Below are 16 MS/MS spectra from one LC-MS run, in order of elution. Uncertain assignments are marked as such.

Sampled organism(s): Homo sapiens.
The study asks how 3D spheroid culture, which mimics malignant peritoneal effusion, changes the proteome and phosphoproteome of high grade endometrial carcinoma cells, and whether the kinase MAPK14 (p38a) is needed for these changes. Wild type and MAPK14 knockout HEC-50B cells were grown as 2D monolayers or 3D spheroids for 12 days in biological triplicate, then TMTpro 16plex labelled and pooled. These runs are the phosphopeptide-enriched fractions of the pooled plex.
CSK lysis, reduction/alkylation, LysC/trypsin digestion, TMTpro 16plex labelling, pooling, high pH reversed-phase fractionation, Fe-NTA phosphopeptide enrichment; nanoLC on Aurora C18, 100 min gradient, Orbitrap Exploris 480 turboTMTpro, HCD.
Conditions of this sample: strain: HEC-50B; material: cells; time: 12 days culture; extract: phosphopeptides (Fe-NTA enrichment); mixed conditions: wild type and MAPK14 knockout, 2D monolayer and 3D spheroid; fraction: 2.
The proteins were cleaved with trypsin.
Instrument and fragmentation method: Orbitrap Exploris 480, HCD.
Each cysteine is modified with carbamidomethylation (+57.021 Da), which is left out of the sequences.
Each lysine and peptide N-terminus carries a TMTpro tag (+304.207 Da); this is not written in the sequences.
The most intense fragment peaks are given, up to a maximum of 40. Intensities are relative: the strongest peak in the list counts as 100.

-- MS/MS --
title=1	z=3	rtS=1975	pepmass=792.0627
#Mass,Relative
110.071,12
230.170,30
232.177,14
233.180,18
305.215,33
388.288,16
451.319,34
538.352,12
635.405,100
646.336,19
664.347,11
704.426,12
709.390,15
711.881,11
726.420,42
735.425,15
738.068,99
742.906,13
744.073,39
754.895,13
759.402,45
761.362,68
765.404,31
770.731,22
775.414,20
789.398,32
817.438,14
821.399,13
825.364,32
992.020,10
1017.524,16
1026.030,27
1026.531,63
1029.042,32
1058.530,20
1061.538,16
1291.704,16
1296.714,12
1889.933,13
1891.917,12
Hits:
* M(ox)EEDGEEKS(ph)PSK - 0.80
Ions assigned: {"305.215": "tag ion", "451.319": "y1", "538.352": "y2", "635.405": "y3", "646.336": "b3-CH4SO", "704.426": "y4-H3PO4", "726.420": "y8-H3PO4++", "759.402": "prec-H3PO4+++", "761.362": "b4-CH4SO", "770.731": "prec-CH4SO+++", "775.414": "y8++", "821.399": "b9-H3PO4++", "825.364": "b4"}

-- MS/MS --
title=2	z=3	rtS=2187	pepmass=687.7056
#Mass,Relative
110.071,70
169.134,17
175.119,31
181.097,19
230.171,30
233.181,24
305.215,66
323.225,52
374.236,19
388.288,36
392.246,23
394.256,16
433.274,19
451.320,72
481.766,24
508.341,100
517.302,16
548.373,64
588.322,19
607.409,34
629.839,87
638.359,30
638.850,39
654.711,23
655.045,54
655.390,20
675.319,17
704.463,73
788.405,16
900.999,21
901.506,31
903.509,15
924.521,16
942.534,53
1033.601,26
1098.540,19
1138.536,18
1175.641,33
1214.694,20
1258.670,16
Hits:
* RSPTESVNT(ph)PVGK at M+1 - 0.98
Ions assigned: {"305.215": "tag ion", "394.256": "y5-H3PO4++", "451.320": "y1", "481.766": "b6++", "508.341": "y2", "588.322": "b8++", "607.409": "y3", "629.839": "b9-H3PO4++", "654.711": "prec-H3PO4+++", "655.045": "prec-H3PO4+++ 13C", "704.463": "y4", "1175.641": "b8", "1258.670": "b9-H3PO4"}

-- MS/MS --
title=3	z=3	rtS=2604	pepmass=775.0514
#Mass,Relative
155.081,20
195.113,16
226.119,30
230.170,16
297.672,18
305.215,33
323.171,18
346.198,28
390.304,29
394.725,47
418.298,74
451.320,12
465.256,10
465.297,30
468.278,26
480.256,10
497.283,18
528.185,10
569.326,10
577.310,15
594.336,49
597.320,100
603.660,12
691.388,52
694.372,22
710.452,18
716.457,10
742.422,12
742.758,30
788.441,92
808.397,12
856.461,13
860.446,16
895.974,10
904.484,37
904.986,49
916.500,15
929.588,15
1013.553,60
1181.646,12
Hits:
* YEPPS(ph)PSPAPGAPPPPPQR - 0.70
* YEPPSPS(ph)PAPGAPPPPPQR - 0.25
The site of the modification is ambiguous.
Ions assigned, taking the likeliest candidate: {"155.081": "internal PG", "195.113": "internal PP", "226.119": "internal PQ", "297.672": "y5++", "305.215": "tag ion", "323.171": "internal PPQ", "346.198": "y6++", "394.725": "y7++", "468.278": "b1", "480.256": "y4-NH3", "497.283": "y4", "569.326": "a2", "577.310": "y5-NH3", "594.336": "y5", "597.320": "b2", "691.388": "y6", "694.372": "b3", "788.441": "y7", "860.446": "b5-H3PO4", "916.500": "y9", "1013.553": "y10", "1181.646": "y12"}

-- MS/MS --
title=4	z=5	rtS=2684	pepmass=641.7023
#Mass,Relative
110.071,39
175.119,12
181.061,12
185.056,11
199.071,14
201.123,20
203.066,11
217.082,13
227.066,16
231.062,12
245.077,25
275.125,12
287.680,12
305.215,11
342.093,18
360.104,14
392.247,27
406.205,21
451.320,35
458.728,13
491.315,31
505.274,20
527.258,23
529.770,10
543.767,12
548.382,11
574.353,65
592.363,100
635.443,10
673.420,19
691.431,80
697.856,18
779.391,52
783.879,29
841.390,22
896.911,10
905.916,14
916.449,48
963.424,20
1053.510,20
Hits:
* SVTVVEDDEDEDGDDLLHHHHVSGSR at M+1 - 0.99
Ions assigned: {"110.071": "imm H", "175.119": "y1", "201.123": "internal VT", "203.066": "internal DD-CO", "217.082": "internal ED-CO", "227.066": "internal ED-H2O", "231.062": "internal DD", "245.077": "internal ED", "275.125": "internal HH", "305.215": "tag ion", "342.093": "internal EDD-H2O", "360.104": "internal EDD", "392.247": "b1", "406.205": "y4", "458.728": "y8++", "491.315": "b2", "505.274": "y5", "527.258": "y9++", "574.353": "b3-H2O", "592.363": "b3", "673.420": "b4-H2O", "691.431": "b4", "697.856": "y12++", "779.391": "y7", "783.879": "y14++", "841.390": "y15++", "896.911": "y16-H2O++", "905.916": "y16++", "916.449": "y8", "963.424": "y17++", "1053.510": "y9"}

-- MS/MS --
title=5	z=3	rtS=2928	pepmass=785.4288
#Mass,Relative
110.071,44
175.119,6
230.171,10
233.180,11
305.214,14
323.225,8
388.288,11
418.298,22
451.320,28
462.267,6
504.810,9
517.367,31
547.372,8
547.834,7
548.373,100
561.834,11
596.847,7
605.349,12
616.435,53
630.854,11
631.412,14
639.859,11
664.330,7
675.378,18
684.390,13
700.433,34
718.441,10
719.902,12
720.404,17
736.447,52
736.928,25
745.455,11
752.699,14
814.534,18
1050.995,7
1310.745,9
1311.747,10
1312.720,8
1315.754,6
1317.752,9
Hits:
* LVVPTHGNSS(ph)AAVSTPK at M+1 - 0.55
* LVVPTHGNSSAAVST(ph)PK at M+1 - 0.40
The site of the modification is ambiguous.
Ions assigned, taking the likeliest candidate: {"110.071": "imm H", "305.214": "tag ion", "418.298": "b1", "451.320": "y1", "504.810": "b7++", "517.367": "b2", "548.373": "y2", "561.834": "b8++", "605.349": "b9++", "616.435": "b3", "631.412": "y3-H2O", "639.859": "b10-H3PO4++", "664.330": "y10-H2O++", "675.378": "b11-H3PO4++", "718.441": "y4-H2O", "736.447": "y4", "814.534": "b5"}

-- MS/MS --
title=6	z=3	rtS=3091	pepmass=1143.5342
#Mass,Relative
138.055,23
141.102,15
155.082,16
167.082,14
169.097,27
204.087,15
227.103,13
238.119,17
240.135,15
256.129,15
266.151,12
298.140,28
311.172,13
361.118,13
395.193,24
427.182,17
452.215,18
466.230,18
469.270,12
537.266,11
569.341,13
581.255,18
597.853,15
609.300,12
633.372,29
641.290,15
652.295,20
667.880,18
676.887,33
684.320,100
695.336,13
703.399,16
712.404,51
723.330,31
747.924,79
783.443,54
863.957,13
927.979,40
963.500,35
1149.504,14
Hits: none found

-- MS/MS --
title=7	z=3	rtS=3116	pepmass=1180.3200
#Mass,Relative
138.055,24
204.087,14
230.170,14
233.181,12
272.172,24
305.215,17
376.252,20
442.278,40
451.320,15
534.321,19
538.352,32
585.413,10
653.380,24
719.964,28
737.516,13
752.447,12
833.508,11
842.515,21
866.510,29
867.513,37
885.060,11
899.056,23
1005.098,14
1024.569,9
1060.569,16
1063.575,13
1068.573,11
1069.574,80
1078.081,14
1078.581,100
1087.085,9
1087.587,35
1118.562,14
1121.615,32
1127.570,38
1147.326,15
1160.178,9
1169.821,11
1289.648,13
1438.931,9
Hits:
* KKPGDASSLPDAGLS(ph)PGSQVDSK at M+1 - 0.99
Ions assigned: {"305.215": "tag ion", "451.320": "y1", "538.352": "y2", "585.413": "b2++", "653.380": "y3", "719.964": "b5++", "737.516": "b1", "752.447": "y4", "833.508": "b8-H2O++", "842.515": "b8++", "899.056": "b9++", "1005.098": "b11++", "1024.569": "y7", "1121.615": "y8", "1147.326": "prec-H3PO4+++", "1160.178": "b15-H3PO4++", "1169.821": "b2", "1438.931": "b5"}

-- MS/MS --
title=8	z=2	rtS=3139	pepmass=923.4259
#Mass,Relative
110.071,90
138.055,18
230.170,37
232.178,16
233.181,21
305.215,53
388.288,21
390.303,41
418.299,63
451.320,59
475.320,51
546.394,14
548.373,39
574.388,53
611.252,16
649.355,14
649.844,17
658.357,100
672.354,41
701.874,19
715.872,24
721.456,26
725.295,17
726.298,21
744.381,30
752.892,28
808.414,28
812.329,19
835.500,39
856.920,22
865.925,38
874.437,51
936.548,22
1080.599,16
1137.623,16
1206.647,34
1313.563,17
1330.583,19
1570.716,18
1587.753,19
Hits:
* IGVFNTSGGS(ph)HSGQN - 0.70
* IGVFNTSGGSHS(ph)GQN - 0.25
The site of the modification is ambiguous.
Ions assigned, taking the likeliest candidate: {"110.071": "imm H", "305.215": "tag ion", "390.303": "a1", "418.299": "b1", "475.320": "b2", "546.394": "a3", "574.388": "b3", "611.252": "y6-H3PO4", "672.354": "b11-H3PO4++", "715.872": "b12-H3PO4++", "721.456": "b4", "725.295": "y8-H3PO4", "744.381": "b13-H3PO4++", "808.414": "b14-H3PO4++", "812.329": "y9-H3PO4", "835.500": "b5", "874.437": "prec-H3PO4++", "936.548": "b6", "1080.599": "b8", "1137.623": "b9", "1206.647": "b10-H3PO4", "1330.583": "y14-H3PO4"}

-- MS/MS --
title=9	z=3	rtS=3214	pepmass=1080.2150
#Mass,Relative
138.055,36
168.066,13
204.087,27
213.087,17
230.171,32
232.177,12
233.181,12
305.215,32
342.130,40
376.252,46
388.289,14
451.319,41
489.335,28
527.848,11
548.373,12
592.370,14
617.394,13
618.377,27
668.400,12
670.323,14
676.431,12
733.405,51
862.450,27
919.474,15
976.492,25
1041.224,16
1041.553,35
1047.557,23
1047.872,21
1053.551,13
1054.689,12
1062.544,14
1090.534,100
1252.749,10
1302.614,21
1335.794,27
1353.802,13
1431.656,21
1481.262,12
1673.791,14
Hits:
* AIEDEGGNPDEIEITS(ph)EGNKK at M+1 - 0.95
Ions assigned: {"213.087": "internal PD", "305.215": "tag ion", "342.130": "internal PDE", "376.252": "b1", "451.319": "y1", "489.335": "b2", "527.848": "y4++", "592.370": "y5++", "618.377": "b3", "733.405": "b4", "862.450": "b5", "919.474": "b6", "976.492": "b7", "1054.689": "y4", "1062.544": "a8", "1090.534": "b8", "1252.749": "y6-H3PO4", "1302.614": "b10", "1353.802": "y7-H3PO4", "1431.656": "b11", "1673.791": "b13"}

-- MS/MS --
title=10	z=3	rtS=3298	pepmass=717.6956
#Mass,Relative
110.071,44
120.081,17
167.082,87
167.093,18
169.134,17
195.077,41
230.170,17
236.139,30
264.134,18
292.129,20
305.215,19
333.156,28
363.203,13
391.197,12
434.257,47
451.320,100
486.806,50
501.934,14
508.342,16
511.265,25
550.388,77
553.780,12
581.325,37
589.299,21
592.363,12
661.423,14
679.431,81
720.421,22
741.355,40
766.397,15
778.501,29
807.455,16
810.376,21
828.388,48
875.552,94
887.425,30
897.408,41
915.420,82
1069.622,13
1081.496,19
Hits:
* EFCSSPS(ph)PPVEVK - 0.95
Ions assigned: {"120.081": "imm F", "305.215": "tag ion", "434.257": "b1", "451.320": "y1", "486.806": "y6++", "550.388": "y2", "581.325": "b2", "661.423": "y3-H2O", "679.431": "y3", "741.355": "b3", "778.501": "y4", "810.376": "b4-H2O", "828.388": "b4", "875.552": "y5", "887.425": "a5", "897.408": "b5-H2O", "915.420": "b5", "1081.496": "b7-H3PO4"}

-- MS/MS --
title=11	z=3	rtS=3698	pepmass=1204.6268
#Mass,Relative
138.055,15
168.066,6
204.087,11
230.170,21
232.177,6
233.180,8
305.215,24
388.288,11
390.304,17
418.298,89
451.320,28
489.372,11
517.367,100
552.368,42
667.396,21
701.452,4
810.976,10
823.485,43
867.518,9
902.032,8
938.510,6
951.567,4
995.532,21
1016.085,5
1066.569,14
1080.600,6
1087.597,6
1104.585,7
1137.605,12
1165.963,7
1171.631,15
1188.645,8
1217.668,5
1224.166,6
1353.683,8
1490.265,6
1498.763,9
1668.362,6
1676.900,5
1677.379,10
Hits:
* LVPSQEETKLS(ph)VEESEAAGDGVDTK at M+1 - 0.99
Ions assigned: {"305.215": "tag ion", "390.304": "a1", "418.298": "b1", "451.320": "y1", "489.372": "a2", "517.367": "b2", "552.368": "y2", "667.396": "y3", "701.452": "b4", "810.976": "b9++", "823.485": "y5", "867.518": "b10++", "902.032": "b11-H3PO4++", "938.510": "y6", "951.567": "b12-H3PO4++", "995.532": "y7", "1016.085": "b13-H3PO4++", "1066.569": "y8", "1080.600": "b14-H3PO4++", "1087.597": "b7", "1137.605": "y9", "1171.631": "prec-H3PO4+++", "1188.645": "b8", "1224.166": "b17-H3PO4++", "1353.683": "y11", "1498.763": "y23-H3PO4++"}

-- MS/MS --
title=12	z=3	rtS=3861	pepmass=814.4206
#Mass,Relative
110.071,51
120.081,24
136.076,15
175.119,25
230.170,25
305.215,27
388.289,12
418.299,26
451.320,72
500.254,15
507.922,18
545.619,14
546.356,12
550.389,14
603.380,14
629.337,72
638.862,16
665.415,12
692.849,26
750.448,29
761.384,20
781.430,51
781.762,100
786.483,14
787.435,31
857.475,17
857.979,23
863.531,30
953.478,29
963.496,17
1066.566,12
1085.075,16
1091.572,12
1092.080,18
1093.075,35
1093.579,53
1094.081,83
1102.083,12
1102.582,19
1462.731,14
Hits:
* LQGFIPCRIPSAS(ph)PQTQR at M+1 - 0.95
* LQGFIPCRIPS(ph)ASPQTQR at M+1 - 0.05
The site of the modification is ambiguous.
Ions assigned, taking the likeliest candidate: {"120.081": "imm F", "175.119": "y1", "305.215": "tag ion", "418.299": "b1", "546.356": "b2", "603.380": "b3", "629.337": "y5", "638.862": "b8++", "750.448": "b4", "781.430": "prec-H3PO4+++", "781.762": "prec-H3PO4+++ 13C", "857.475": "b13-H3PO4++", "857.979": "b13-H3PO4++ 13C", "863.531": "b5", "953.478": "y9-H3PO4", "1066.566": "y10-H3PO4"}

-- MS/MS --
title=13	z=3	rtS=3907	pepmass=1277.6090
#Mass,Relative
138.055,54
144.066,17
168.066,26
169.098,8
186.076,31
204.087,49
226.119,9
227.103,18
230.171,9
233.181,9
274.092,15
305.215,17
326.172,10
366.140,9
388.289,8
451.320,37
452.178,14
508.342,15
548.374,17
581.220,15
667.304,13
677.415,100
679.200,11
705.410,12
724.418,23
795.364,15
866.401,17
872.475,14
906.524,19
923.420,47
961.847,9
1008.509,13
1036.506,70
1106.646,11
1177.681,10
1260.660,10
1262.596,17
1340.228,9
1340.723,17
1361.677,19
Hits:
* SCDGAAGLPEVPAESSSS(ph)PPGSEVASLTQPEK at M+1 - 0.50
* SCDGAAGLPEVPAES(ph)SSSPPGSEVASLTQPEK at M+1 - 0.15
* SCDGAAGLPEVPAESS(ph)SSPPGSEVASLTQPEK at M+1 - 0.10
* SCDGAAGLPEVPAESSS(ph)SPPGSEVASLTQPEK at M+1 - 0.10
The site of the modification is ambiguous.
Ions assigned, taking the likeliest candidate: {"169.098": "internal PA", "226.119": "internal QP", "227.103": "internal PE", "305.215": "tag ion", "326.172": "internal PEV", "451.320": "y1", "667.304": "b3", "677.415": "y3", "795.364": "b5", "866.401": "b6", "872.475": "y14++", "906.524": "y5", "923.420": "b7", "1008.509": "a8", "1036.506": "b8", "1106.646": "y7", "1177.681": "y8", "1262.596": "b10", "1361.677": "b11"}

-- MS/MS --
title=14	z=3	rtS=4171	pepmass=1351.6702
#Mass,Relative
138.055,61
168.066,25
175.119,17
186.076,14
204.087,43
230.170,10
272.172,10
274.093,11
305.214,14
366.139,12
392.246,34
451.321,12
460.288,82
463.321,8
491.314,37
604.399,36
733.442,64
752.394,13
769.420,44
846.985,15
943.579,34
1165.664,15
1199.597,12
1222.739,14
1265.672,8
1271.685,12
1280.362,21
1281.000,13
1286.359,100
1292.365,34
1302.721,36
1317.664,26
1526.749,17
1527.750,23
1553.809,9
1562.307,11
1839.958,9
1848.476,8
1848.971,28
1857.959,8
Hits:
* SVIEPLPVT(ph)PTRDVATSPIS(ph)PTENNTTPPDALTR at M+2 - 0.35
* SVIEPLPVT(ph)PTRDVATS(ph)PISPTENNTTPPDALTR at M+2 - 0.20
* SVIEPLPVTPTRDVATS(ph)PIS(ph)PTENNTTPPDALTR at M+2 - 0.15
The site of the modification is ambiguous.
Ions assigned, taking the likeliest candidate: {"175.119": "y1", "305.214": "tag ion", "392.246": "b1", "460.288": "y4", "463.321": "a2", "491.314": "b2", "604.399": "b3", "733.442": "b4", "752.394": "y7-NH3", "769.420": "y7", "943.579": "b6", "1199.597": "y11", "1222.739": "b9-H3PO4", "1526.749": "y14", "1527.750": "y14 13C"}

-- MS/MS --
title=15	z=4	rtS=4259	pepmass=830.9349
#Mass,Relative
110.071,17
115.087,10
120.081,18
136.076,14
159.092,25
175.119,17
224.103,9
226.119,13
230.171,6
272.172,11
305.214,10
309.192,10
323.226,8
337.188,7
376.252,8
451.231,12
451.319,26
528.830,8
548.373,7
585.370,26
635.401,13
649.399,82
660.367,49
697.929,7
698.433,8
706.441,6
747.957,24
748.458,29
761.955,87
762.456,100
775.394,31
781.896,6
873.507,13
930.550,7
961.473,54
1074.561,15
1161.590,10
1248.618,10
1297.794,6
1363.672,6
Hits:
* AVQTRPVLQPQPGS(ph)LNSSIWDGSEVLR at M+2 - 0.85
* AVQTRPVLQPQPGS(ph)LN(deam)SSIWDGSEVLR at M+1 - 0.10
Either deamidation, or the instrument picked a heavier isotope.
Ions assigned, taking the likeliest candidate: {"159.092": "imm W", "175.119": "y1", "226.119": "internal QP", "305.214": "tag ion", "376.252": "b1", "451.231": "internal QPQP", "528.830": "b7++", "585.370": "b8++", "649.399": "b9++", "660.367": "y6", "697.929": "b10++", "698.433": "b10++ 13C", "761.955": "b11++", "762.456": "b11++ 13C", "775.394": "y7", "873.507": "b14-H3PO4++", "961.473": "y8", "1074.561": "y9", "1161.590": "y10", "1248.618": "y11", "1297.794": "b9"}

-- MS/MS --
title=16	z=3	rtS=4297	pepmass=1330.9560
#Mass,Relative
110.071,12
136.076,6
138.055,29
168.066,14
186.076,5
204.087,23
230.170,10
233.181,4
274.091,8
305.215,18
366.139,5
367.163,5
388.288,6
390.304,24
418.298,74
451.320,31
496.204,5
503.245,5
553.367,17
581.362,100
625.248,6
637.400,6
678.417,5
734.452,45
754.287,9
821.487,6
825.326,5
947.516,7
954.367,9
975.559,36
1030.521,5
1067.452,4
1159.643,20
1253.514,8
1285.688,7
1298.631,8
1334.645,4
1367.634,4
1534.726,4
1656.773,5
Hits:
* LYPPGDEEEAELADSSGLYHEGS(ph)PSPGSPWK at M+1 - 0.85
Ions assigned: {"110.071": "imm H", "136.076": "imm Y", "305.215": "tag ion", "367.163": "internal PPGD", "390.304": "a1", "418.298": "b1", "451.320": "y1", "496.204": "internal PPGDE", "553.367": "a2", "581.362": "b2", "625.248": "internal PPGDEE", "637.400": "y2", "678.417": "b3", "734.452": "y3", "821.487": "y4", "947.516": "b6", "975.559": "y6", "1159.643": "y8", "1285.688": "y10-H3PO4", "1334.645": "b9", "1534.726": "b11"}